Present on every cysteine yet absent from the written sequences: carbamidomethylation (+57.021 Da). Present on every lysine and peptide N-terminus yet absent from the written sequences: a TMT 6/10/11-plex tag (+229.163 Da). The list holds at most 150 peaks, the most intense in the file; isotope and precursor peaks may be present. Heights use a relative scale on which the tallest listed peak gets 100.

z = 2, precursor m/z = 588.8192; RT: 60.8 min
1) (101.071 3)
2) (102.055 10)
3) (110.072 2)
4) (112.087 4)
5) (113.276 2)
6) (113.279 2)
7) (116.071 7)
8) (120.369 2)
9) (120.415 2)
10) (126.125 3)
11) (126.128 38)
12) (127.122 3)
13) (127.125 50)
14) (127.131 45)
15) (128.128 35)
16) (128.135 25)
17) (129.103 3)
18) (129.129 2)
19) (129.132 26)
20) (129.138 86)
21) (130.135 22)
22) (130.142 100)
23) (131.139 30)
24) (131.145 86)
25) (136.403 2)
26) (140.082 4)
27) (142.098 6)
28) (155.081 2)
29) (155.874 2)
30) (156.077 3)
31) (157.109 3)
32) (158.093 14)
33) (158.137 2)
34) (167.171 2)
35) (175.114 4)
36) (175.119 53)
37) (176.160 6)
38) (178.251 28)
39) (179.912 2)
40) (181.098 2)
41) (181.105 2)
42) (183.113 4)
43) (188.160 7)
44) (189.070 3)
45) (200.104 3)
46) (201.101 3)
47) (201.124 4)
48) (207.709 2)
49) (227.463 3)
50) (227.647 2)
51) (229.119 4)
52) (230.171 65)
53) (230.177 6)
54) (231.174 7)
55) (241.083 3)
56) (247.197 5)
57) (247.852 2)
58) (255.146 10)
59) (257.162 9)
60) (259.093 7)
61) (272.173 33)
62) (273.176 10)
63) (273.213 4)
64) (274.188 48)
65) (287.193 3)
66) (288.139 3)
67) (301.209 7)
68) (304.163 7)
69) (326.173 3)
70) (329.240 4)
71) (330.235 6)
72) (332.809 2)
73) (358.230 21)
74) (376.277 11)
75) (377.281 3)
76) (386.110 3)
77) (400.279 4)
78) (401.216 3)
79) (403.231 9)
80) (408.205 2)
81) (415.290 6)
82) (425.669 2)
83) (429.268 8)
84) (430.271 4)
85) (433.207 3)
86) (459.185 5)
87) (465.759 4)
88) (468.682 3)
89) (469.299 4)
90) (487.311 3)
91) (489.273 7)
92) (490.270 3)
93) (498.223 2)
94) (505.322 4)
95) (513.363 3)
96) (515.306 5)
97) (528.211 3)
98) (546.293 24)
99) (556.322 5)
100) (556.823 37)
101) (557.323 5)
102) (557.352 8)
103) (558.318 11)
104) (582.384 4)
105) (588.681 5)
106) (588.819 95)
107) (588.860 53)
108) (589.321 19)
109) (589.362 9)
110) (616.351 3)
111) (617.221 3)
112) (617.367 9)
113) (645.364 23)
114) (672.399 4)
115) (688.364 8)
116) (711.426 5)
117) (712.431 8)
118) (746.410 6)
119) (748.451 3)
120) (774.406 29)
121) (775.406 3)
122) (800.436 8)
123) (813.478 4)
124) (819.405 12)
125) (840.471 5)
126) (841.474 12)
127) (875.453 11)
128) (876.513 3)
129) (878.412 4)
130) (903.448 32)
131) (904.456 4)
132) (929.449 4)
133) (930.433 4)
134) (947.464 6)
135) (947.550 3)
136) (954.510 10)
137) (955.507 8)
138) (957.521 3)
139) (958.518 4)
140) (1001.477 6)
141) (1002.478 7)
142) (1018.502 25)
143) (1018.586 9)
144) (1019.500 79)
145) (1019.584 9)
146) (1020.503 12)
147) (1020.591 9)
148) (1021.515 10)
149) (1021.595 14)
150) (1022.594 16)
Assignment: QMGVEEVR
Reliability: very strong
Calculated mass: 1175.6171 Da
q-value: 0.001
Species: Desulfitobacterium hafniense
Neutral mass: 1175.624 Da
Residues whose order the peaks leave open: none
Fragment ions: [(101.071, "immonium Q"), (102.055, "immonium E"), (112.087, "immonium R-NH3"), (126.125, "reporter ion"), (126.128, "reporter ion"), (127.122, "reporter ion"), (127.125, "reporter ion"), (127.131, "reporter ion"), (128.128, "reporter ion"), (128.135, "reporter ion"), (129.129, "reporter ion"), (129.132, "reporter ion"), (129.138, "reporter ion"), (130.135, "reporter ion"), (130.142, "reporter ion"), (131.139, "reporter ion"), (131.145, "reporter ion"), (157.109, "y1-H2O"), (158.093, "y1-NH3"), (175.119, "y1"), (230.171, "whole tag"), (231.174, "whole tag 13C"), (257.162, "y2-NH3"), (274.188, "y2"), (288.139, "MGV internal"), (330.235, "a1"), (358.230, "b1"), (403.231, "y3"), (489.273, "b2"), (546.293, "b3"), (588.819, "precursor^2+"), (589.321, "precursor^2+ 13C"), (617.367, "a4"), (645.364, "b4"), (688.364, "y6"), (746.410, "a5"), (774.406, "b5"), (775.406, "b5 13C"), (819.405, "y7"), (875.453, "a6"), (903.448, "b6"), (904.456, "b6 13C")]

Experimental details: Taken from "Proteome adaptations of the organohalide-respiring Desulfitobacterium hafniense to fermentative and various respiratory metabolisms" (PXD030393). The biological source of the sample is Desulfitobacterium hafniense DCB-2. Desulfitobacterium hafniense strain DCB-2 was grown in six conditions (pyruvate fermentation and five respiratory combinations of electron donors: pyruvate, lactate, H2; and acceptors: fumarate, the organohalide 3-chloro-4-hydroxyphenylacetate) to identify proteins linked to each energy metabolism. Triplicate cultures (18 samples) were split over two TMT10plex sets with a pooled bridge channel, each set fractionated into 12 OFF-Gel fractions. The sample: strain: DCB-2; material: cells; extract: OFF-Gel peptide fraction; fraction: 02. The proteins were cleaved with trypsin. Mass spectrometer: Orbitrap Fusion Lumos. Fragmentation method: HCD.